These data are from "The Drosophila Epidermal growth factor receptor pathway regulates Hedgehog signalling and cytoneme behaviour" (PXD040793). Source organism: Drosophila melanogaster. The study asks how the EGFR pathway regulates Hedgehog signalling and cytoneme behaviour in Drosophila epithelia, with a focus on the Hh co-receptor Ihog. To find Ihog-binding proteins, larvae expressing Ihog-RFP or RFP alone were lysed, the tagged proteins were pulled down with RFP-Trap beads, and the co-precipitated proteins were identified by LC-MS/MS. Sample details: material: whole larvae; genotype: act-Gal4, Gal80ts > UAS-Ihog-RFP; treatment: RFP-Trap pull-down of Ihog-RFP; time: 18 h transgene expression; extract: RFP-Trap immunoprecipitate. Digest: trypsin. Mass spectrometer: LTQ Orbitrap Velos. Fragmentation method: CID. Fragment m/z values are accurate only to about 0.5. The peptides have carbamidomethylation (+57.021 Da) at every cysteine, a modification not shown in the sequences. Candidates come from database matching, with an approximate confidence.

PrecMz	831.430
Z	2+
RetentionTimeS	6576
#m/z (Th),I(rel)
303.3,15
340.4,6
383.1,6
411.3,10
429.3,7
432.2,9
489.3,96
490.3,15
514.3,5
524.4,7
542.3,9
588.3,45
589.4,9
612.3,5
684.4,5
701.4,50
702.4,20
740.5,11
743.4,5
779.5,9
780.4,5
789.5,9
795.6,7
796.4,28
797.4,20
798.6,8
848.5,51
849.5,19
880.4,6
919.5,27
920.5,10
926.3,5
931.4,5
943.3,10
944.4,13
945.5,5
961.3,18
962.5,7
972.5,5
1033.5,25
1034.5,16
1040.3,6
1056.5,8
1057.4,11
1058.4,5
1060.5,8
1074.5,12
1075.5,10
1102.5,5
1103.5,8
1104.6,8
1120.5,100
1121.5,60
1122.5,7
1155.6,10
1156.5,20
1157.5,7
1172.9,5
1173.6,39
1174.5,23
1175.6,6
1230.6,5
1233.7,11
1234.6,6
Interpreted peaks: 303.3 (y2+) | 411.3 (b4-H2O+) | 429.3 (b4+) | 432.2 (y3+) | 489.3 (y4+) | 490.3 (y4+ isotope) | 514.3 (a5+) | 524.4 (b5-H2O+) | 542.3 (b5+) | 588.3 (y5+) | 589.4 (y5+ isotope) | 612.3 (b6-NH3+) | 684.4 (y6-NH3+) | 701.4 (y6+) | 702.4 (y6+ isotope) | 743.4 (b7+) | 796.4 (b8-H2O+) | 848.5 (y7+) | 849.5 (y7+ isotope) | 919.5 (y8+) | 920.5 (y8+ isotope) | 944.4 (b9-NH3+) | 945.5 (b9-NH3+ isotope) | 961.3 (b9+) | 1033.5 (y9+) | 1034.5 (y9+ isotope) | 1056.5 (b10-H2O+) | 1057.4 (b10-NH3+) | 1058.4 (b10-NH3+ isotope) | 1074.5 (b10+) | 1075.5 (b10+ isotope) | 1102.5 (y10-H2O+) | 1103.5 (y10-NH3+) | 1120.5 (y10+) | 1121.5 (y10+ isotope) | 1155.6 (b11-H2O+) | 1156.5 (b11-NH3+) | 1157.5 (b11-NH3+ isotope) | 1173.6 (b11+) | 1174.5 (b11+ isotope) | 1230.6 (b12+) | 1233.7 (y11+) | 1234.6 (y11+ isotope)
Possible peptides:
- ELDAISNAFLVGEQR (99%)
Modifications: none | Formula: C72H116N20O25 | Bonds covered: 10 of 14 | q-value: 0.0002 | Species: Drosophila melanogaster | Residues whose order the peaks leave open: E1-A4, Q14-R15